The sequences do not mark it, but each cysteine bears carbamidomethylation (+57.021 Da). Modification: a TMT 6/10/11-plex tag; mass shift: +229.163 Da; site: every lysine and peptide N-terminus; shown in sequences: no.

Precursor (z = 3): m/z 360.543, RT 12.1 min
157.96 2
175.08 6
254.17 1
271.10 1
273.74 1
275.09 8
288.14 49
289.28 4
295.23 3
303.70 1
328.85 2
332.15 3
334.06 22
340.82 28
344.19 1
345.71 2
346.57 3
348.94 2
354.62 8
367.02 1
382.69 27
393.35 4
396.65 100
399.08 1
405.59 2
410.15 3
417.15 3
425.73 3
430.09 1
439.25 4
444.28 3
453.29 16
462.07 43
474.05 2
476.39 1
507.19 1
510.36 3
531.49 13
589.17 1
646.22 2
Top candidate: YRGGEIR
Posterior probability: 99%
Elemental formula: C44[13C]4H79N14[15N]O13
Matched intensity: 57%
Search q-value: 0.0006
Protein match: Cytochrome b-c1 complex subunit 2, mitochondrial (Uqcrc2, Q9DB77)
Measured neutral mass: 1078.607 Da
Order taken from the database: none
Peak assignments:
175.08 → y1
275.09 → b2 2+
288.14 → y2
332.15 → b4 2+
354.62 → prec-H2O 3+
393.35 → b1
396.65 → b5 2+
417.15 → y3
444.28 → b6-H2O 2+
453.29 → b6 2+
474.05 → y4
531.49 → y5 or b2-H2O

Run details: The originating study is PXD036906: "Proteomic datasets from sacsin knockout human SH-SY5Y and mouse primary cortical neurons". Material from Mus musculus was analysed. The peptides result from digestion with trypsin. How were the ions fragmented? By CID. MS2 resolution: low (0.5 m/z tolerance).